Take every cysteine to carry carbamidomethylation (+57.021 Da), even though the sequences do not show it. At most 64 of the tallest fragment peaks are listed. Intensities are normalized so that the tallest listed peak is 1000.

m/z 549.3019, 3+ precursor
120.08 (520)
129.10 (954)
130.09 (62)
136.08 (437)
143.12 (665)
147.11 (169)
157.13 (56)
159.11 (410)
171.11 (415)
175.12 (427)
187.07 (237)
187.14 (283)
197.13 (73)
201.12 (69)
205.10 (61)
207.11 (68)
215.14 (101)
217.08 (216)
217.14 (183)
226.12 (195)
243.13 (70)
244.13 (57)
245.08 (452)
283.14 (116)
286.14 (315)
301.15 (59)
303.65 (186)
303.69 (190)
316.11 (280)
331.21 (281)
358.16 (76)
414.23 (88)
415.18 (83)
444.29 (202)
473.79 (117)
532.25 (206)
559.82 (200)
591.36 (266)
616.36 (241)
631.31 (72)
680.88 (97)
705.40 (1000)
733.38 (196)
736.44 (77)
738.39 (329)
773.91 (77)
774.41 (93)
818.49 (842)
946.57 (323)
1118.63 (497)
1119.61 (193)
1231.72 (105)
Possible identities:
#1 VAN[Deamidated]ELGDKINFLGVR | very strong, 99%
Modified residues: deamidation on N3 | Calculated monoisotopic mass: 1644.8835 Da | Mass error: +0.2 ppm | Bonds covered: 12 of 14 | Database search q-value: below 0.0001 | Protein: Nicotinate phosphoribosyltransferase (IGS65_005590, A0AAX1K0Z5) | Protein's organism: Streptococcus mutans
Assigned peaks:
120.08 → F immonium
143.12 → a2
171.11 → b2
175.12 → y1
187.07 → int. AN[Deamidated]
215.14 → int. EL-CO
217.08 → int. N[Deamidated]E-CO
243.13 → int. EL
244.13 → int. DK
245.08 → int. N[Deamidated]E
286.14 → b3
301.15 → int. GDK
316.11 → int. AN[Deamidated]E
331.21 → y3
414.23 → int. LGDK
415.18 → b4
444.29 → y4
473.79 → y8²⁺
559.82 → y10²⁺
591.36 → y5
616.36 → y11²⁺
680.88 → y12²⁺
705.40 → y6
738.39 → y13²⁺
773.91 → y14²⁺
774.41 → y14²⁺ isotope
818.49 → y7
946.57 → y8
1118.63 → y10
1231.72 → y11

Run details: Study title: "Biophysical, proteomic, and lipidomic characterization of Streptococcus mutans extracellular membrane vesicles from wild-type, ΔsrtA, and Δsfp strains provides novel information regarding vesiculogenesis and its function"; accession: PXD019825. Sample source (organism): Streptococcus mutans serotype C. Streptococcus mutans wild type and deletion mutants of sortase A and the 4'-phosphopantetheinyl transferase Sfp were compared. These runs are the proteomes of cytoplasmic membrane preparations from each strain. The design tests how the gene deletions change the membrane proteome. The sample: material: cytoplasmic membrane; medium: Terleckyj defined medium; genotype: wild type. Protein cleavage by trypsin. Tandem mass spectra were obtained on Q Exactive HF.